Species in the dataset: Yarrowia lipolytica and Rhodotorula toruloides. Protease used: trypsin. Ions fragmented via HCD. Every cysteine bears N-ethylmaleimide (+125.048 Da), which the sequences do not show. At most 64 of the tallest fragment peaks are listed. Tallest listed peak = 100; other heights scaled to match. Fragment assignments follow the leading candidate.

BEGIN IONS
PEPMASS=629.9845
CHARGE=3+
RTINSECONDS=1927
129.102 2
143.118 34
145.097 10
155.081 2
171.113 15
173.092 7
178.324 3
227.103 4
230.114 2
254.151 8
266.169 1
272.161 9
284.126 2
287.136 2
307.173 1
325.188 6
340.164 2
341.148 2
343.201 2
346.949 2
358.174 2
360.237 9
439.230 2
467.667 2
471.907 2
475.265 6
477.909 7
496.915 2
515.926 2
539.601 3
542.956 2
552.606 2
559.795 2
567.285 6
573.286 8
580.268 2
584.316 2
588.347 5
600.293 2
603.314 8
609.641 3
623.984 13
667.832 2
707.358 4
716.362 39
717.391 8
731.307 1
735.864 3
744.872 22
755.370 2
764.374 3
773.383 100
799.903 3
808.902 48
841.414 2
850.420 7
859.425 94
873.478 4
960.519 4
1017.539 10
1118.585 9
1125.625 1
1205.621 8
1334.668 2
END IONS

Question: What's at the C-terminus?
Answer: Lysine, K.

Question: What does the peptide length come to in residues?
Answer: Residues: 20.

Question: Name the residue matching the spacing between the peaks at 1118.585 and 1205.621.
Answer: A residue mass of 87.032, that of serine (S), matches the observed gap of 87.036.

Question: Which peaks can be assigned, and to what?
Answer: 360.237 y3, 475.265 y4, 588.347 y5, 717.391 y6, 873.478 y8, 960.519 y9, 1017.539 y10, 1118.585 y11, 559.795 y11++, 1205.621 y12, 603.314 y12++, 1334.668 y13, 667.832 y13++, 716.362 y14++, 744.872 y15++, 773.383 y16++, 808.902 y17++, 539.601 y17+++, 859.425 y18++, 573.286 y18+++, 171.113 b2, 272.161 b3, 343.201 b4, 129.102 y1-H2O, 707.358 y14-H2O++, 735.864 y15-H2O++, 764.374 y16-H2O++, 799.903 y17-H2O++, 850.420 y18-H2O++, 254.151 b3-H2O, 325.188 b4-H2O, 439.230 b6-H2O, 143.118 a2, 623.984 prec-H2O+++, 145.097 int(TA-CO), 155.081 int(GP), 173.092 int(TA), 227.103 int(PE), 230.114 int(TAG), 284.126 int(GPE), 287.136 int(TAGG), 341.148 int(GGPE)

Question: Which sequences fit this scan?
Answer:
#1 AVTAGGPESTGSGVEIDGRK [99%]